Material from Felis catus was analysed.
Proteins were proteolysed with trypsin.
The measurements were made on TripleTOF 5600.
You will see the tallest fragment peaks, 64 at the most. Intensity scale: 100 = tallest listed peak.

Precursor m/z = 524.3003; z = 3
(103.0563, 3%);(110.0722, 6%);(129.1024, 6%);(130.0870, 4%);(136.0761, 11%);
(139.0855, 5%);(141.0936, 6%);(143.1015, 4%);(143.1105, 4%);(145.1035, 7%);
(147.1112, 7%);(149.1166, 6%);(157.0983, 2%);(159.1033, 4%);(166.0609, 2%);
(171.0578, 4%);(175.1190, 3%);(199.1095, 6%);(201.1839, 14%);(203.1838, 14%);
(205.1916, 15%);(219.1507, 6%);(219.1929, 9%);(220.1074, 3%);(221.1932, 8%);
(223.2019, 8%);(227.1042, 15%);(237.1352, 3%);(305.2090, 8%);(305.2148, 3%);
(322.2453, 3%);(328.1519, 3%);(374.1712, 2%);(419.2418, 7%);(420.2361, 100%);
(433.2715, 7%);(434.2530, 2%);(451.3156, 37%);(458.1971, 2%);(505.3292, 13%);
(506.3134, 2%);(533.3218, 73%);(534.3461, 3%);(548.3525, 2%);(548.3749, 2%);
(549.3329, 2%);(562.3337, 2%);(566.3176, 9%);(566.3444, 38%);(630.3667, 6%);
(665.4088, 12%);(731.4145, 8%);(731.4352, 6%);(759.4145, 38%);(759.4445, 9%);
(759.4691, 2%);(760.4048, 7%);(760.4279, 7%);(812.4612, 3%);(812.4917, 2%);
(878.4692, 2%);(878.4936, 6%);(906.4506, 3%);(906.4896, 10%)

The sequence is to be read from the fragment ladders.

The precursor's neutral mass is 1569.879 Da, given m/z 524.3003 and charge 3+.

y ladder, read from the C-terminal end, beginning with water plus a proton (19.018):
y1 451.3156: +432.2978 = K(+304.21)
y2 566.3444: +115.0288 = D
y3 665.4088: +99.0644 = V
MH+ - last y ion: 905.48 = unidentified residues

b-ion series, N-terminus onward, starting at 1.007 (a proton):
b1 420.2361: +419.2288 = D with the terminal +304.21
b2 533.3218: +113.0857 = L/I
b3 630.3667: +97.0449 = P
b4 759.4145: +129.0478 = E
b5 906.4896: +147.0751 = F
What remains between the final b ion and the whole peptide (MH+, less water)? 646.39 = unidentified residues

Matched peptide: (+304.21)-DLPEFVDK(+304.21). Calculated mass: 1569.886 Da. Caveat: nothing in these steps tells L from I.

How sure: 99%
Matched peaks:
mz,ion
451.3156,y1+
566.3444,y2+
665.4088,y3+
420.2361,b1+
533.3218,b2+
630.3667,b3+
759.4145,b4+
906.4896,b5+
505.3292,a2+
878.4936,a5+
374.1712,internal-PEF
305.2090,whole tag